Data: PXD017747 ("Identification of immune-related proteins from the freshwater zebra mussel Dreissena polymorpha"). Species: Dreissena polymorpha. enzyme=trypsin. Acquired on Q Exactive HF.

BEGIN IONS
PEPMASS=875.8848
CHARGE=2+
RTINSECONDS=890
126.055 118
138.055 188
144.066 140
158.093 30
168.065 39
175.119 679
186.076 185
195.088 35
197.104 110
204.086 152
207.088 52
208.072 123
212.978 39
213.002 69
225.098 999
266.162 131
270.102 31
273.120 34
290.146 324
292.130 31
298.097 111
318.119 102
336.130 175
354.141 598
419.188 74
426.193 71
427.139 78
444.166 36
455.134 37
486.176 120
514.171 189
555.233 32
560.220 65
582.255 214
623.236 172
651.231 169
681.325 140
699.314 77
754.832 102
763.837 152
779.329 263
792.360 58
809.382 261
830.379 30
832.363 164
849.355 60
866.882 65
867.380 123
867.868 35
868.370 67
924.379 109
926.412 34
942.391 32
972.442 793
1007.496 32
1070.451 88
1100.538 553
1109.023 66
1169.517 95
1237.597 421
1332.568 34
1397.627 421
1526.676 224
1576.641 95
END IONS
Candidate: SHEC[Carbamidomethyl]HKYQVYEDR
Probability: 99%
Mods: carbamidomethylation on C4; Molecular formula: C74H107N23O25S; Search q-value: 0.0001; Residues whose order the peaks leave open: none
Fragment assignments: 158.093 y1-NH3, 175.119 y1, 197.104 a2, 207.088 b2-H2O, 225.098 b2, 266.162 HK internal, 270.102 C[Carbamidomethyl]H-CO internal, 273.120 y2-NH3, 290.146 y2, 292.130 YQ internal, 298.097 C[Carbamidomethyl]H internal, 336.130 b3-H2O, 354.141 b3, 419.188 y3, 426.193 C[Carbamidomethyl]HK internal, 427.139 HEC[Carbamidomethyl] internal, 486.176 a4, 514.171 b4, 555.233 EC[Carbamidomethyl]HK internal, 582.255 y4, 623.236 a5, 651.231 b5, 681.325 y5, 699.314 y10(2+), 754.832 y11-H2O(2+), 763.837 y11(2+), 779.329 b6, 792.360 y6-NH3, 809.382 y6, 832.363 y12(2+), 866.882 precursor-H2O(2+), 867.380 precursor-NH3(2+), 924.379 b7-H2O, 942.391 b7, 972.442 y7, 1070.451 b8, 1100.538 y8, 1169.517 b9, 1237.597 y9, 1332.568 b10, 1397.627 y10, 1526.676 y11, 1576.641 b12